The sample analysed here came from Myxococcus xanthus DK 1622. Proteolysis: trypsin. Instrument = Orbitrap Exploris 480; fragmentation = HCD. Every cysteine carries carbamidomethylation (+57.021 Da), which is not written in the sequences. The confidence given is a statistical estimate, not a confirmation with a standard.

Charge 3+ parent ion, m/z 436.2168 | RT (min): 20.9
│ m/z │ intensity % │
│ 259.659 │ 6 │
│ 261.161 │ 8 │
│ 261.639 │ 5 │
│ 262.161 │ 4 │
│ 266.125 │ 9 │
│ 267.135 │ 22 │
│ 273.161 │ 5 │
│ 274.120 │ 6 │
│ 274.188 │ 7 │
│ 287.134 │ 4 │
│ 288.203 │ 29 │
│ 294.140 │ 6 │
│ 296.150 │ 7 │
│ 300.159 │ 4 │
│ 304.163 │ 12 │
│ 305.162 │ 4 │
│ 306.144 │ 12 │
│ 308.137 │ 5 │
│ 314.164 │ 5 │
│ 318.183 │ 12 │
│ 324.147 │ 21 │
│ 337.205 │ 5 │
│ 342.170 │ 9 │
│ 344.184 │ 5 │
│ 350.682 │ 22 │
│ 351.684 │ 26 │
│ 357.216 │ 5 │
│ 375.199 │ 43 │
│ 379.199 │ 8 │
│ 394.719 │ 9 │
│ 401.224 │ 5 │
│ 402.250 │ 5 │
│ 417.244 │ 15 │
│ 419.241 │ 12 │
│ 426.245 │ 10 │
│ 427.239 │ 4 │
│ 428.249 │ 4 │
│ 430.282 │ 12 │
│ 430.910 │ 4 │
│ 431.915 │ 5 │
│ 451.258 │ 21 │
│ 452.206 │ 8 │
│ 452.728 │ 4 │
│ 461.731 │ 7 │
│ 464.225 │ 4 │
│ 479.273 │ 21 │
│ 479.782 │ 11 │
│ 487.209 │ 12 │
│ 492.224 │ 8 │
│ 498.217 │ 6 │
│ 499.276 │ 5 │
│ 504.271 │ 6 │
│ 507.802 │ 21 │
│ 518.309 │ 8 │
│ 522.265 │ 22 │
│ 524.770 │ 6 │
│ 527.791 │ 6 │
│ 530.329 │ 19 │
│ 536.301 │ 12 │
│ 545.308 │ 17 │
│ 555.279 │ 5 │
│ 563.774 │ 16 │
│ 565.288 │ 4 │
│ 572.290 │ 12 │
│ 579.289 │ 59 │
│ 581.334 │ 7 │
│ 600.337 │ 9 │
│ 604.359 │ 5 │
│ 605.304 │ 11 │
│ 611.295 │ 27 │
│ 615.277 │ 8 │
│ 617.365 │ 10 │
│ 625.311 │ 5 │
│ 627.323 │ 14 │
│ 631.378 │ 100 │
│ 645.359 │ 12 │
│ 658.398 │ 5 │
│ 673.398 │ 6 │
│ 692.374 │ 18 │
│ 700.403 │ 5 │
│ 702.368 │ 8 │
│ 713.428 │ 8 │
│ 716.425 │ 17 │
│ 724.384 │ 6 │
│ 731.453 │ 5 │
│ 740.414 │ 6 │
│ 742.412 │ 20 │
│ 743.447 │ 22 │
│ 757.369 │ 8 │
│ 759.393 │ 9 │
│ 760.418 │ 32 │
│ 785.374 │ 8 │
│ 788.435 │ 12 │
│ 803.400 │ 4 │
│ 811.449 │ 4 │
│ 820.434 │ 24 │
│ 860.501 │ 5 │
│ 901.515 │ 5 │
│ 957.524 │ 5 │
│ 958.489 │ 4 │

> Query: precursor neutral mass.
Neutral mass = 3 × (m/z − 1.00728) = 1305.629 Da.

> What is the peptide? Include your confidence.
YWHQLGFAER
Probability: 0.99

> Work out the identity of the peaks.
261.639 (y4²⁺); 287.134 (y2-NH3); 304.163 (y2); 308.137 (b4²⁺); 318.183 (int. LGF); 375.199 (y3); 452.206 (int. WHQ); 487.209 (b3); 522.265 (y4); 563.774 (y9-NH3²⁺); 565.288 (int. WHQL); 572.290 (y9²⁺); 579.289 (y5); 692.374 (y6); 785.374 (b6); 803.400 (y7-NH3); 820.434 (y7)

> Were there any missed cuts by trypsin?
No missed sites.

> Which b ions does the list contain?
b3, b4 and b6.

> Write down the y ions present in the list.
y2, y3, y4, y5, y6, y7 and y9.